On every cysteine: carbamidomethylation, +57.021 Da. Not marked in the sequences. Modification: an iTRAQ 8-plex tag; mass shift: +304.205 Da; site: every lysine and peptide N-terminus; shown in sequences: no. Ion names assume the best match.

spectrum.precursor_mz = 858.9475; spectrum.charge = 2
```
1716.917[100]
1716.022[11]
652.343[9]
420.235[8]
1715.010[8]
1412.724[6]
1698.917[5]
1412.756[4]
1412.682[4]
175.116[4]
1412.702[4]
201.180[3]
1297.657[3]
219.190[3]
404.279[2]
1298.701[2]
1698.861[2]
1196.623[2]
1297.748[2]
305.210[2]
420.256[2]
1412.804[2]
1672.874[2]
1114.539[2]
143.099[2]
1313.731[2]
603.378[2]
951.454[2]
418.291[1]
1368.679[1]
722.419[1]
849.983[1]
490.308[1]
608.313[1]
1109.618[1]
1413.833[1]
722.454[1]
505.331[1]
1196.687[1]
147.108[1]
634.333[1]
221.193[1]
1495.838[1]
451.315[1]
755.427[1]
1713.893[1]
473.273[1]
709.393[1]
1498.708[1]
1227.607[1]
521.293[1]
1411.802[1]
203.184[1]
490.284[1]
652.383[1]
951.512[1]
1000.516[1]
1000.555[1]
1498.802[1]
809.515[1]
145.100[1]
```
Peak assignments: y1 at 175.12, intact tag at 305.21, b1 at 420.24, y4-NH3 at 473.27, b2 at 521.29, y5 at 603.38, b3 at 608.31, b6 at 951.45, b7 at 1114.54, y10 at 1196.62, b8 at 1227.61, y11 at 1297.66, b10-NH3 at 1412.68
What it could be:
- DTSTNQYLTTIR (90%)
Chemical formula: C66[13C]7H121N20[15N]O26 | Error: -11.2 ppm | From protein: Peptidase A1 domain-containing protein (Ahy_A06g026521, A0A445CKP1) | Residues whose order the peaks leave open: T4-Q6, T9-I11

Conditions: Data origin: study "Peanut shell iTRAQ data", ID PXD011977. The biological material was derived from Arachis hypogaea. The sample: run type: fraction series; material: shell; extract: high-pH reversed-phase peptide fraction; itraq channels: mixed treatment conditions. The enzyme used for digestion was trypsin. Instrument | TripleTOF 5600.